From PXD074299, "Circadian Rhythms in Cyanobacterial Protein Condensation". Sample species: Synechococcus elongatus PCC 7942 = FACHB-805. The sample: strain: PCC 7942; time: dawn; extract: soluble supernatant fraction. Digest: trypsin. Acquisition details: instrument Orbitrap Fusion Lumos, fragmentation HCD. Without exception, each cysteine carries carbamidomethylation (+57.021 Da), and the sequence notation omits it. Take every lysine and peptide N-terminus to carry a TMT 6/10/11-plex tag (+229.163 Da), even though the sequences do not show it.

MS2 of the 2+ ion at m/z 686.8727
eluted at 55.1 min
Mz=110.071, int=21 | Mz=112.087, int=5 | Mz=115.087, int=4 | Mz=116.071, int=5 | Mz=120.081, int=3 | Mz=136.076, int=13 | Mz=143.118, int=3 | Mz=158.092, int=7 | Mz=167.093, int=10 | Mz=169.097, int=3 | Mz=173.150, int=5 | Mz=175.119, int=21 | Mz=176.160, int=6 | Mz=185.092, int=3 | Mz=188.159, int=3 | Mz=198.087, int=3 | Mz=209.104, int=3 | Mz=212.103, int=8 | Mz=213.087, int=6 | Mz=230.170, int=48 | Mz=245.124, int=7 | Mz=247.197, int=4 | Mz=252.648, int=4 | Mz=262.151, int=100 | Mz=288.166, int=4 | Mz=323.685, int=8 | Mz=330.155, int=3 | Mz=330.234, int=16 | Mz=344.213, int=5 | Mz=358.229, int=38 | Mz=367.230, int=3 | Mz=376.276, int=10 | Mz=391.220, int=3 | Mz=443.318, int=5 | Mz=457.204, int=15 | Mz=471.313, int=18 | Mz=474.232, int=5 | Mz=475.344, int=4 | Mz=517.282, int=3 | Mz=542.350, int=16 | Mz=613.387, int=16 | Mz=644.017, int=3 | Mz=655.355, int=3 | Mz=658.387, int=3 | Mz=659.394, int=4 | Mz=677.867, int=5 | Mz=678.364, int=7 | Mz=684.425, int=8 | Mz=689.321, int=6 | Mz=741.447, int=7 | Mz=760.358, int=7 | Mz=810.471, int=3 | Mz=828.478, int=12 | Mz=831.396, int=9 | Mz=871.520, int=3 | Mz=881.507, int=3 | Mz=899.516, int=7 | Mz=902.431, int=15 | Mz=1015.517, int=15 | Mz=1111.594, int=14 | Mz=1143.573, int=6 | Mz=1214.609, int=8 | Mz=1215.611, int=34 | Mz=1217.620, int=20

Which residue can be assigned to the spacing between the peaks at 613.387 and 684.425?
The residue matching the gap of 71.038 is alanine (A), residue mass 71.037.

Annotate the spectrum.
175.119: y1 +R, 262.151: y2 +S, 474.232: y4 +PD, 689.321: y7 +GSA, 760.358: y8 +A, 831.396: y9 +A, 902.431: y10 +A, 1015.517: y11 +L, 358.229: b1 +Q, 471.313: b2 +L, 542.350: b3 +A, 613.387: b4 +A, 684.425: b5 +A, 741.447: b6 +G, 828.478: b7 +S, 899.516: b8 +A, 1111.594: b10 +PD, 158.092: y1-17, 245.124: y2-17, 457.204: y4-17, 810.471: b7-18, 881.507: b8-18, 330.234: a1, 443.318: a2, 871.520: a8, 677.867: p-18^2, 678.364: p-17^2, 169.097: int AP, 185.092: int PD-28, 213.087: int PD, 112.087: immonium R-17, 230.170: whole tag

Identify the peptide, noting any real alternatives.
QLAAAGSAPDSR (prob. 0.99)

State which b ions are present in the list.
b1, b2, b3, b4, b5, b6, b7, b8 and b10.

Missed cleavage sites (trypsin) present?
The peptide contains none.

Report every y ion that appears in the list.
y1, y2, y4, y7, y8, y9, y10 and y11.